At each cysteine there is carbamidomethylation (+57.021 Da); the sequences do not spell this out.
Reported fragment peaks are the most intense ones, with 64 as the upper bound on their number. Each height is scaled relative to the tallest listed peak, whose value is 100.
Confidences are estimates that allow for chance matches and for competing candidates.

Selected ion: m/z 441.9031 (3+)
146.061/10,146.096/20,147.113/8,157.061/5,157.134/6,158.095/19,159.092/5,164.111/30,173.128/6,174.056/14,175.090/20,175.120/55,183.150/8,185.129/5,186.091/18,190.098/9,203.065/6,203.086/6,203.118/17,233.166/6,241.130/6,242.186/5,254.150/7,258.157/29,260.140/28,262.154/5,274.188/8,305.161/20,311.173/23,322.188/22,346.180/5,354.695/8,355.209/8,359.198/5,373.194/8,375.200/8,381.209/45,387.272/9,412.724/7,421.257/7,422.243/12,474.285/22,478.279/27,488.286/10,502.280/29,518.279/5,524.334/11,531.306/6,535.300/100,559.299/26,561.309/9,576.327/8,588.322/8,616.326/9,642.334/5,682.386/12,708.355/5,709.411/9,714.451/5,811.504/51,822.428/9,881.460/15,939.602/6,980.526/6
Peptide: RTPFGT(-h2o)FGGVFR
Assignment confidence: 90%
Modifications: dehydration on T6 | Calculated mass: 1322.6884 Da | Precursor error: -0.7 ppm | Matched intensity: 42% | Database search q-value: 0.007 | Protein: Putative acetyl transferase (Bmat1, C6L8Q2) | Position in protein: 15-26 | Organism: Bombyx mori | Precursor neutral mass: 1322.687 Da | Order not shown by the fragments: R1-T2
Fragment ions: 158.095 y1-17; 175.120 y1; 241.130 b2-17; 258.157 b2; 305.161 y2-17; 322.188 y2; 355.209 b3; 421.257 y3; 474.285 a4; 478.279 y4; 502.280 b4; 518.279 y5-17; 531.306 a5; 535.300 y5; 559.299 b5; 642.334 b6; 822.428 y8

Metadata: The sample was obtained from Bombyx mori. The sample: material: whole animal; time: egg, freshly laid (white); stage: egg. For digestion, trypsin was used. Acquisition: HCD on Orbitrap Exploris 480.